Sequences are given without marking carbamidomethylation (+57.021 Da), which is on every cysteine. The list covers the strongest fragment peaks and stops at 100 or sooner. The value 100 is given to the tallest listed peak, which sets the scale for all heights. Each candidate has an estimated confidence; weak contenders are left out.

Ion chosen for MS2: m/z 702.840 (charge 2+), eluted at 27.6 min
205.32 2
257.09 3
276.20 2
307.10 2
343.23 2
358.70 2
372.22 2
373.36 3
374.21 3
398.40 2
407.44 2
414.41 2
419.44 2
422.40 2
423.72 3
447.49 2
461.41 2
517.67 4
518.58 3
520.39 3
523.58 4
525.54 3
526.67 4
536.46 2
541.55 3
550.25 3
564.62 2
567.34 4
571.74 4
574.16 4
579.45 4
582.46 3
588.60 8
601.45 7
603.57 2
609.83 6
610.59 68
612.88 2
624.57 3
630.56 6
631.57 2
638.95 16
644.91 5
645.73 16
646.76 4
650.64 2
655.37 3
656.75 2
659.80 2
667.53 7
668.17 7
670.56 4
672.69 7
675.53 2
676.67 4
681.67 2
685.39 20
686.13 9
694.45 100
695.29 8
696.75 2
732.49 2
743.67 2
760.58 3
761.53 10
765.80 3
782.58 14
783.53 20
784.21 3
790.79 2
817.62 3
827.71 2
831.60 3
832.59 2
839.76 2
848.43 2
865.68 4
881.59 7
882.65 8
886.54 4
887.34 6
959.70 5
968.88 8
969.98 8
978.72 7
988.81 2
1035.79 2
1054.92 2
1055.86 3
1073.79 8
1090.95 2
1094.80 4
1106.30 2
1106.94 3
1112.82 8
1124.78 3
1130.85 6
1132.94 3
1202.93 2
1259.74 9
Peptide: AN[+0.9840]SYSVHGAALGEK
Reliability: 0.85
Other possibilities: something unlisted, 0.15
Mods: deamidation on N2 | Molecular formula: C60H93N17O22 | Calculated monoisotopic mass: 1403.6681 Da | Bond coverage: 6 of 13 | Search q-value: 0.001 | Measured neutral mass: 1403.665 Da
Annotated peaks:
517.67 y5
588.60 y6
645.73 y7
646.76 y7 iso1
760.58 b7
782.58 y8
817.62 b8
959.70 b10
968.88 y10
1112.82 b12-NH3

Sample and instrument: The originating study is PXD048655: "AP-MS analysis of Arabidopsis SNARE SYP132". The sample is from Arabidopsis thaliana. Sample conditions: material: plasma membrane fraction, GFP-trap co-immunoprecipitate. Cleaved with trypsin. The instrument in this experiment was LTQ Orbitrap Elite; ions were fragmented by CID. Expect fragment mass errors of up to 0.5 m/z.